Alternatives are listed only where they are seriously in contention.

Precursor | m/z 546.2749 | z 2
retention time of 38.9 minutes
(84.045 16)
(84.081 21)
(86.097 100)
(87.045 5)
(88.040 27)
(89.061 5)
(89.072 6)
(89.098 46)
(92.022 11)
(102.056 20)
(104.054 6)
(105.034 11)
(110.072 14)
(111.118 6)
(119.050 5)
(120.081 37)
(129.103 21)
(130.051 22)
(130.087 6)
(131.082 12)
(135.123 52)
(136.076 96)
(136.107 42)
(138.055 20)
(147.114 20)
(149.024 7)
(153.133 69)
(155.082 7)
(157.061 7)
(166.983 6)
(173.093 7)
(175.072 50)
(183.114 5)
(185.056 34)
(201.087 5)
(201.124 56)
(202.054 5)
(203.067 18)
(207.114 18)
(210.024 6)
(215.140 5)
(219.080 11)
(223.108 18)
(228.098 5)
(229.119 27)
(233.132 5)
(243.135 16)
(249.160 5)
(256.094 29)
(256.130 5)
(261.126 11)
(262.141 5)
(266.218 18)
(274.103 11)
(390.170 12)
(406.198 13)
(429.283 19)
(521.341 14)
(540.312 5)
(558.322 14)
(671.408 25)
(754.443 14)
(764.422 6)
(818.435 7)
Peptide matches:
#1 DSAM(+15.99)LEYLK(+6.02) [near certain]
Modified residues: oxidation on M4 and a heavy SILAC label on K9 | Chemical formula: C41[13C]6H76N10O17S | Monoisotopic mass: 1090.5312 Da | Error: +3.7 ppm | Matched intensity: 61% | Cleavages seen: 7 of 8 | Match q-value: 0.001 | Protein match: Ezrin (Ezr, P26040) | Location: 185-193 | Protein's organism: Mus musculus | Order not fixed by the main ion series: D1-S2
Identified fragments:
E-H2O immonium	84.05
L/I immonium	86.10
a1	88.04
E immonium	102.06
M immonium	104.05
y1-H2O	135.12
Y immonium	136.08
y1-NH3	136.11
y1	153.13
a2	175.07
b2-H2O	185.06
b2	203.07
internal LE-CO	215.14
internal AM(+15.99)	219.08
internal M(+15.99)L-CO	233.13
internal LE	243.14
b3-H2O	256.09
internal M(+15.99)L	261.13
y2	266.22
b3	274.10
internal M(+15.99)LE	390.17
internal LEY	406.20
y3	429.28
y4-H2O	540.31
y4	558.32
y5	671.41
y6-CH4SO	754.44
y6	818.44

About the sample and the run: The sample originates from Mus musculus. Enzymatic digestion was performed using trypsin. Note that fragmentation was by HCD.